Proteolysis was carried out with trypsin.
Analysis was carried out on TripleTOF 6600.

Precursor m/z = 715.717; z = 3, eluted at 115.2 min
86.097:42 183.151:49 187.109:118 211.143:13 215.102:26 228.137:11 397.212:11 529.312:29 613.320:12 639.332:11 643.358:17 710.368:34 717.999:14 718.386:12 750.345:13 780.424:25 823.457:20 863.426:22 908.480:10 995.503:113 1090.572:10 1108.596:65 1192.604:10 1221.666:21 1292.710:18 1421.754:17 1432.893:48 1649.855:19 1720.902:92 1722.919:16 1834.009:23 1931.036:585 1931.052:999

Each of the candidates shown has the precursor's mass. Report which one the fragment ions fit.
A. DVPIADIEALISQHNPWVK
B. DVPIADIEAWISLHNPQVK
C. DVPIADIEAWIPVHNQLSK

A. b and y ions matched: 14 for A, 8 for B and 8 for C.

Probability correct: 0.99
Identified fragments: 86.097 [imm L/I]; 183.151 [internal-PI-CO]; 187.109 [a2]; 211.143 [internal-PI]; 215.102 [b2]; 529.312 [y4]; 639.332 [internal-PIADIE]; 643.358 [y5]; 780.424 [y6]; 908.480 [y7]; 995.503 [y8]; 1090.572 [y9-H2O]; 1108.596 [y9]; 1221.666 [y10]; 1292.710 [y11]; 1421.754 [y12]; 1649.855 [y14]; 1720.902 [y15]; 1834.009 [y16]; 1931.036 [y17]